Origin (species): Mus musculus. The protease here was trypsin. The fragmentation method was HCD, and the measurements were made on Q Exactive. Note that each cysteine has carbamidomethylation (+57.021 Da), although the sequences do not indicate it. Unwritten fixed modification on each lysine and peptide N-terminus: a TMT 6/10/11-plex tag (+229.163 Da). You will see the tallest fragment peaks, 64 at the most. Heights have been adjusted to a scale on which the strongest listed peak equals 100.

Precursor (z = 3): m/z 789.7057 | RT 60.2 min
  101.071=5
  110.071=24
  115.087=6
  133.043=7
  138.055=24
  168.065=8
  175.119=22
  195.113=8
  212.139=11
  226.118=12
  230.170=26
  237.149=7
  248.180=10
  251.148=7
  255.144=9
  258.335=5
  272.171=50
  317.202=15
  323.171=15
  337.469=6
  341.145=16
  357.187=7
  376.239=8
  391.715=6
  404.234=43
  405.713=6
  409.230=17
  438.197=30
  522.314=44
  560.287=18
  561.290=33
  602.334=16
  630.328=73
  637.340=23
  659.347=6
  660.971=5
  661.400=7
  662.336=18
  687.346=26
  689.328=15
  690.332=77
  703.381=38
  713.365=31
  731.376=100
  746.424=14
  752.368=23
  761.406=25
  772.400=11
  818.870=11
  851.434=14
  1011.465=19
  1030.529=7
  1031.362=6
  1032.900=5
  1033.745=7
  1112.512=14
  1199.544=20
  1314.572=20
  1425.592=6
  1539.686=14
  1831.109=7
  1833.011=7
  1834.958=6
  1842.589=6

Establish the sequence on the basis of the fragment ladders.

The neutral mass of the precursor (m/z 789.7057, 3+) is 2366.095 Da.

The y ladder begins at 19.018 (water plus a proton) and is read from the C-terminus:
y1 175.119: +156.101 = R
y2 272.171: +97.052 = P
y3 409.230: +137.059 = H
y4 522.314: +113.084 = L/I
y5 637.340: +115.026 = D
y6 752.368: +115.028 = D
y7 851.434: +99.066 = V
y8 1011.465: +160.031 = C(+57.02)
y9 1112.512: +101.047 = T
y10 1199.544: +87.032 = S
y11 1314.572: +115.028 = D
y13 1539.686: +225.114 = a gap consistent with P + Q
Gap from the last y ion to MH+: 827.42 = a gap (residues unknown)

b ions, from the N-terminus, starting at a proton (1.007):
b1 317.202: +316.195 = S with the terminal +229.16
b2 404.234: +87.032 = S
b4 630.328: +226.094 = a gap consistent with E + P
b5 731.376: +101.048 = T

From b 731.376, y 1539.686 and the neutral mass: 97.05 = P

Combined: SS[226.094]TP[225.114]DSTCVDDLHPR. These steps give only the mass of each gap. I and L are not distinguished.

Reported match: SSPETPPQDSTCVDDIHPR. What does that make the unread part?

226.094 = PE (calculated 226.095)
225.114 = PQ (calculated 225.111)
Total: 2366.101 Da calculated, 2366.095 Da from the precursor.

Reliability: 99%
Explained peaks: y1 (175.119), y2 (272.171), y3 (409.230), y4 (522.314), y5 (637.340), y6 (752.368), y7 (851.434), y8 (1011.465), y9 (1112.512), y10 (1199.544), y11 (1314.572), y13 (1539.686), y14(2+) (818.870), b1 (317.202), b2 (404.234), b4 (630.328), b5 (731.376), y2-NH3 (255.144), y12-NH3 (1425.592), b5-H2O (713.365), a2 (376.239), a4 (602.334), a5 (703.381), int(PP) (195.113), int(PQ) (226.118), int(IH) (251.148), int(PPQ) (323.171), int(PQD) (341.145), int(PPQD) (438.197), Q immonium (101.071), H immonium (110.071), C(cam) immonium (133.043), tag ion (230.170)